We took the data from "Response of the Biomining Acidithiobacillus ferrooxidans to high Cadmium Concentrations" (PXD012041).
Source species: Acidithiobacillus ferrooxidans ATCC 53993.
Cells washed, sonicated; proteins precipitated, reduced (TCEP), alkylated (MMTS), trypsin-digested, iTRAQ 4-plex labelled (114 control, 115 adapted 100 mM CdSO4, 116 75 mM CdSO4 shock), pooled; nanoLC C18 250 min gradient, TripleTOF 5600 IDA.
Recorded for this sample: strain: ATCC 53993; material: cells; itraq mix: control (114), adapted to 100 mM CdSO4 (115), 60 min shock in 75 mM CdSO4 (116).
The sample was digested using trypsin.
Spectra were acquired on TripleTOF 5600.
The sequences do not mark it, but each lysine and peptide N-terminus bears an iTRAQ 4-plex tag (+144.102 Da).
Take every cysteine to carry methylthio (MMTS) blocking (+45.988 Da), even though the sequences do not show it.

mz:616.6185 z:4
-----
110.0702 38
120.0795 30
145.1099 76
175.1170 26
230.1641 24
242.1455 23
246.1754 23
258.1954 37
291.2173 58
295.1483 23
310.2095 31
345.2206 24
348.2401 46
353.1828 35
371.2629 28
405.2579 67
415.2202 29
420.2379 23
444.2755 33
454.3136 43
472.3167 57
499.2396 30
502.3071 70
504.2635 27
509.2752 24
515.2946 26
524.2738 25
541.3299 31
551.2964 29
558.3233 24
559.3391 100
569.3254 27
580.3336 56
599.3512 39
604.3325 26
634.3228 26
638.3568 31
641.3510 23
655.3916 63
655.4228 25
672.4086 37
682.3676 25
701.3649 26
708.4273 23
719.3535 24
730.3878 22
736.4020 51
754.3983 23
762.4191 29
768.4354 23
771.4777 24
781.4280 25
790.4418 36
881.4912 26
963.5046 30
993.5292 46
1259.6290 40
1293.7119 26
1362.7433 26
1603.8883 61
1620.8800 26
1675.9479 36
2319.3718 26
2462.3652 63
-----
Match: IITIQINPDRIRDVIGPGGK (good)
PTMs: only the fixed ones; Monoisotopic mass: 2462.4577 Da; Intensity explained: 33%; Protein's organism: Acidithiobacillus ferrooxidans; Observed mass: 2462.445 Da; Residues whose order the peaks leave open: I2-T3, I4-D13
Peak assignments: 145.1099 cleaved tag, 258.1954 b1, 291.2173 y1, 348.2401 y2, 405.2579 y3, 454.3136 b3-18, 472.3167 b3, 502.3071 y4, 559.3391 y5, 655.3916 y6-17, 672.4086 y6, 771.4777 y7, 1620.8800 y14-17, 1675.9479 b13-17